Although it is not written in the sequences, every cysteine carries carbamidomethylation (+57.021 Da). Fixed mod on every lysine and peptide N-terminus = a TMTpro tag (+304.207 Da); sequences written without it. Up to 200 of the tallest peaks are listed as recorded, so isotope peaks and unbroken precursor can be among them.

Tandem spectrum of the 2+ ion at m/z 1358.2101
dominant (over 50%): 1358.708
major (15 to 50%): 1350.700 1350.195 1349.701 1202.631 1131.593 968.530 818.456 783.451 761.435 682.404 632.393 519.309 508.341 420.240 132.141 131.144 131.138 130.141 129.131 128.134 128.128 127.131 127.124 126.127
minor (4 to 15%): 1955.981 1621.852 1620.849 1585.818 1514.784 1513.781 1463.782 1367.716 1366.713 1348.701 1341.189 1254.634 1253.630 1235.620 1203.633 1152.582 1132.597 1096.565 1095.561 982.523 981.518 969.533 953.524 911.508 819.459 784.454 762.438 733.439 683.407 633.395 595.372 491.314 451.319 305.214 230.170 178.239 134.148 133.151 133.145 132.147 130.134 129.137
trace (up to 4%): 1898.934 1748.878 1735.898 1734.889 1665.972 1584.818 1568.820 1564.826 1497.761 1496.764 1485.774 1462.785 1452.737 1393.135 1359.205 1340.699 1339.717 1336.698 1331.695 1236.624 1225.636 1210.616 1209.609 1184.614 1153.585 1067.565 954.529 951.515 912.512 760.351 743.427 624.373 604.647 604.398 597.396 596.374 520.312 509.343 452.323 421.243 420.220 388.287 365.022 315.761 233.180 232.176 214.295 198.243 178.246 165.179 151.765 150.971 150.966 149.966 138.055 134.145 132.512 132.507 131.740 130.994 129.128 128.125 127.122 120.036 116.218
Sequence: DVLEGYNGTIFAYGQTSSGK
Confidence: 0.99
Other candidates: none
Formula: C109[13C]14H189N25[15N]4O39 | Monoisotopic mass: 2714.4049 Da | Mass error: +0.3 ppm | Intensity explained: 80% | Bonds covered: 19 of 19 | Residues whose order the peaks leave open: none
Identified fragments: 126.127 reporter ion; 127.122 reporter ion; 127.124 reporter ion; 127.131 reporter ion; 128.125 reporter ion; 128.128 reporter ion; 128.134 reporter ion; 129.128 reporter ion; 129.131 reporter ion; 129.137 reporter ion; 130.134 reporter ion; 130.141 reporter ion; 131.138 reporter ion; 131.144 reporter ion; 132.141 reporter ion; 132.147 reporter ion; 133.145 reporter ion; 133.151 reporter ion; 134.145 reporter ion; 134.148 reporter ion; 305.214 whole tag; 420.240 b1; 421.243 b1 13C; 451.319 y1; 452.323 y1 13C; 491.314 a2; 508.341 y2; 509.343 y2 13C; 519.309 b2; 520.312 b2 13C; 595.372 y3; 596.374 y3 13C; 604.398 a3; 632.393 b3; 633.395 b3 13C; 682.404 y4; 683.407 y4 13C; 733.439 a4; 743.427 b4-H2O; 761.435 b4; 762.438 b4 13C; 783.451 y5; 784.454 y5 13C; 818.456 b5; 819.459 b5 13C; 911.508 y6; 912.512 y6 13C; 953.524 a6; 954.529 a6 13C; 968.530 y7; 969.533 y7 13C; 981.518 b6; 982.523 b6 13C; 1067.565 a7; 1095.561 b7; 1096.565 b7 13C; 1131.593 y8; 1132.597 y8 13C; 1152.582 b8; 1153.585 b8 13C; 1184.614 y9-H2O; 1202.631 y9; 1203.633 y9 13C; 1225.636 a9; 1235.620 b9-H2O; 1236.624 b9-H2O 13C; 1253.630 b9; 1254.634 b9 13C; 1331.695 y10-H2O; 1348.701 b10-H2O; 1349.701 y10; 1350.700 y10 13C; 1366.713 b10; 1367.716 b10 13C; 1462.785 y11; 1463.782 y11 13C; 1496.764 b11-NH3; 1497.761 b11-NH3 13C; 1513.781 b11; 1514.784 b11 13C; 1584.818 b12; 1620.849 y13; 1621.852 y13 13C; 1734.889 y14; 1735.898 y14 13C

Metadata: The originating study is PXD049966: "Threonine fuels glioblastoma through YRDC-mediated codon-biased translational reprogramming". Taxonomy: Homo sapiens. The sample: strain: GSC456; material: glioblastoma stem cells; health: glioblastoma; fraction: 04. For digestion, trypsin was used. Spectra from Orbitrap Fusion Lumos, fragmentation method HCD.